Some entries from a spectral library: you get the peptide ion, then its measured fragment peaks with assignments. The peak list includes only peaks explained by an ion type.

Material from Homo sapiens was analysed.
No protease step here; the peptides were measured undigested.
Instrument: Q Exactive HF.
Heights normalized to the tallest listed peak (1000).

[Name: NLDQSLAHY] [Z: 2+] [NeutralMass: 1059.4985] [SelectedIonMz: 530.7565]
ProductMz height    label
=============================
84.045    71        immonium Q-17
86.097    1000      immonium L/I
87.056    99        a1
88.040    415       immonium D
101.071   60        immonium Q
110.072   457       immonium H
136.075   131       immonium Y
181.108   37        internal AH-28
182.081   74        y1
183.113   237       internal SL-18
200.139   819       a2
201.123   104       internal SL
209.103   113       internal AH
211.107   79        b2-17
216.097   28        internal QS
228.133   96        b2
229.118   56        internal LD
244.093   40        internal DQ
313.113   39        internal DQS-18
319.139   360       y2
331.125   47        internal DQS
390.176   115       y3
590.287   45        y5
701.325   62        y6-17
718.355   27        y6
833.378   92        y7
END
Estimated probability: 0.99